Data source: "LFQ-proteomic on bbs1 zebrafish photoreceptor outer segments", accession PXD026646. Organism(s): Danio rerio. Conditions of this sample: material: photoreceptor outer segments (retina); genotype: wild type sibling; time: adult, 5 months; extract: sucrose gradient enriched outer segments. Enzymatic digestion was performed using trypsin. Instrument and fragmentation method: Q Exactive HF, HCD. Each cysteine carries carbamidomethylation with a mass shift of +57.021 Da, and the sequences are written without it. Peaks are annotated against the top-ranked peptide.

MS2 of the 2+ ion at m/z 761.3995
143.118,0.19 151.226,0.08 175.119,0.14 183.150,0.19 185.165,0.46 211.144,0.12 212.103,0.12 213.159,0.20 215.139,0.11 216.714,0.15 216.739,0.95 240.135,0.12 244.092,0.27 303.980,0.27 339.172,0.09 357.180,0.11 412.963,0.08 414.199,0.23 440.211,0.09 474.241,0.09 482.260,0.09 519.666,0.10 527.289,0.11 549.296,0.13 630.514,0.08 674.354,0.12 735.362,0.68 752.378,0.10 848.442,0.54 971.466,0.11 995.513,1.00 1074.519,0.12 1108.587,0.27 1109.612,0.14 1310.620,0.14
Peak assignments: 175.119 is y1, 549.296 is y5, 735.362 is y7, 848.442 is y8, 995.513 is y9, 1108.587 is y10, 414.199 is b4, 527.289 is b5, 674.354 is b6, 143.118 is a2, 244.092 is internal-NE
Peptide call: GLNEIFIGESLSSR [0.90]
Modifications: none
Precursor mass error: +0.6 ppm
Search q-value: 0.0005
Protein: NAD kinase 2, mitochondrial (nadk2, A0A8M2B840)
Location: 263-276
Protein's organism: Danio rerio